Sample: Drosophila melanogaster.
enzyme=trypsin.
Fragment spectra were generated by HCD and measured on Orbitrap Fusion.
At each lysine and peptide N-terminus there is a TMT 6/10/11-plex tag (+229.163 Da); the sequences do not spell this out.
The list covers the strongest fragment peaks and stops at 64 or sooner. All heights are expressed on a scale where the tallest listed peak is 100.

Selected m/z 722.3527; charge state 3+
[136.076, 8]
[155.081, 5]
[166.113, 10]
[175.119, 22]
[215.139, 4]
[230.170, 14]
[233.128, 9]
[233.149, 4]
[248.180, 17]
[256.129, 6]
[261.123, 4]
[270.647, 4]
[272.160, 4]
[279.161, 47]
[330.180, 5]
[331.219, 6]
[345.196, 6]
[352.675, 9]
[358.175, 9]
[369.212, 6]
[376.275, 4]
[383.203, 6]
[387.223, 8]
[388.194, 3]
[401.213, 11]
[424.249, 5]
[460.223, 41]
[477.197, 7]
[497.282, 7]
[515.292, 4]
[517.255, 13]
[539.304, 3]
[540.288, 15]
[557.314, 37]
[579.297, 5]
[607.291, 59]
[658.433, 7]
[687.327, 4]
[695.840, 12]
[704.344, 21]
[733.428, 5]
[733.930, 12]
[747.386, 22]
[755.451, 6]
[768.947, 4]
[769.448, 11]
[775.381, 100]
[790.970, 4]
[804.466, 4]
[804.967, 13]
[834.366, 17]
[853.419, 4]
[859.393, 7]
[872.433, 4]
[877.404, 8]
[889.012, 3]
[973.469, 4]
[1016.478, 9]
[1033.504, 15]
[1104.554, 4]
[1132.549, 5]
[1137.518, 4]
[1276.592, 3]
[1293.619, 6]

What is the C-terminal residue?
R (arginine).

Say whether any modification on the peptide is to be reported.
Modifications to report: none.

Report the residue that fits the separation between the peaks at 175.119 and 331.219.
The match is arginine (R): gap 156.100, residue mass 156.101.

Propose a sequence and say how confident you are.
DDFPAPPYPYTDPERR
Reliability: 0.99
Alternatives: none close

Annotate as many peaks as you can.
136.076 -> imm. Y; 166.113 -> y2^2; 175.119 -> y1; 230.170 -> whole tag; 233.128 -> internal PY-CO; 261.123 -> internal PY; 270.647 -> y4-NH3^2; 279.161 -> y4^2; 331.219 -> y2; 345.196 -> b1; 358.175 -> internal PPY; 383.203 -> internal PER; 460.223 -> b2; 477.197 -> internal PYTD; 517.255 -> y8^2; 539.304 -> y4-H2O; 540.288 -> y4-NH3; 557.314 -> y4; 579.297 -> a3; 607.291 -> b3; 687.327 -> y11-NH3^2; 695.840 -> y11^2; 704.344 -> b4; 747.386 -> a5; 775.381 -> b5; 853.419 -> y14^2; 872.433 -> b6; 1016.478 -> y8-NH3; 1033.504 -> y8; 1104.554 -> a8; 1132.549 -> b8; 1276.592 -> y10-NH3; 1293.619 -> y10

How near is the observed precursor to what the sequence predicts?
Against the calculated m/z of 722.3549, the error is -3.0 ppm.

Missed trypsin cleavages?
Total missed: 1 (after R15).

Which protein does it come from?
Uncoordinated 115a, isoform B (Unc-115a, E1JIH3), residues 520 to 535; it is shared, with other genes numbering 3.